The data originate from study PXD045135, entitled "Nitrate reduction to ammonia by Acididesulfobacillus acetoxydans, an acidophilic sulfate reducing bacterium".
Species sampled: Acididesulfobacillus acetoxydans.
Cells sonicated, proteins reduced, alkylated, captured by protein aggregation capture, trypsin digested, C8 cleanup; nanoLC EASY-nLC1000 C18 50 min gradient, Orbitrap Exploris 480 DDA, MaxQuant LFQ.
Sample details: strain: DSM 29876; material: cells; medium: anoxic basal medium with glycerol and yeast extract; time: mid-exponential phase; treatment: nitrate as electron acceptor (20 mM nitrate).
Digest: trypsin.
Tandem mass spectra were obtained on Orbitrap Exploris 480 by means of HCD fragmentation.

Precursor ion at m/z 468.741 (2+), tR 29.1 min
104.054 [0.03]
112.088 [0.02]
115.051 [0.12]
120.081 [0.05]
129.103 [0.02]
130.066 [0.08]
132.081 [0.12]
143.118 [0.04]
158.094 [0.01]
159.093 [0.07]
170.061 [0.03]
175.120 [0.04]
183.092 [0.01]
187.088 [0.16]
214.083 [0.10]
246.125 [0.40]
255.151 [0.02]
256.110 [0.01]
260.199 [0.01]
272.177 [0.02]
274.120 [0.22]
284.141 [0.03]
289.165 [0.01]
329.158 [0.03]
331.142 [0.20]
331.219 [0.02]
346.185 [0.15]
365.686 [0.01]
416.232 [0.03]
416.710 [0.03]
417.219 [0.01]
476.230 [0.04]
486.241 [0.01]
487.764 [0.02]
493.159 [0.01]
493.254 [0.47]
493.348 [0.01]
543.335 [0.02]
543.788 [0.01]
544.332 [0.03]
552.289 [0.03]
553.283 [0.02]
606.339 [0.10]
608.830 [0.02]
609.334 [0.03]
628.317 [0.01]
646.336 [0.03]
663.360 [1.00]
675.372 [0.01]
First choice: SWGIFGGGR (firm)
Modifications: none; Chemical formula: C43H61N13O11; Matched intensity: 75%; Backbone bonds with an ion: 6 of 8; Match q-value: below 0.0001; Protein's organism: Acididesulfobacillus acetoxydans
Labelled peaks:
104.054 [0.03] unassigned
112.088 [0.02] R-NH3 immonium
115.051 [0.12] internal-GG
120.081 [0.05] F immonium
129.103 [0.02] unassigned
130.066 [0.08] unassigned
132.081 [0.12] unassigned
143.118 [0.04] unassigned
158.094 [0.01] y1-NH3
159.093 [0.07] W immonium
170.061 [0.03] unassigned
175.120 [0.04] y1
183.092 [0.01] unassigned
187.088 [0.16] unassigned
214.083 [0.10] unassigned
246.125 [0.40] a2
255.151 [0.02] unassigned
256.110 [0.01] b2-H2O
260.199 [0.01] unassigned
272.177 [0.02] unassigned
274.120 [0.22] b2
284.141 [0.03] unassigned
289.165 [0.01] y3
329.158 [0.03] y4-NH3
331.142 [0.20] b3
331.219 [0.02] unassigned
346.185 [0.15] y4
365.686 [0.01] unassigned
416.232 [0.03] unassigned
416.710 [0.03] y8-NH3(2+)
417.219 [0.01] unassigned
476.230 [0.04] y5-NH3
486.241 [0.01] unassigned
487.764 [0.02] unassigned
493.159 [0.01] unassigned
493.254 [0.47] y5
493.348 [0.01] unassigned
543.335 [0.02] unassigned
543.788 [0.01] unassigned
544.332 [0.03] unassigned
552.289 [0.03] unassigned
553.283 [0.02] unassigned
606.339 [0.10] y6
608.830 [0.02] unassigned
609.334 [0.03] unassigned
628.317 [0.01] unassigned
646.336 [0.03] y7-NH3
663.360 [1.00] y7
675.372 [0.01] unassigned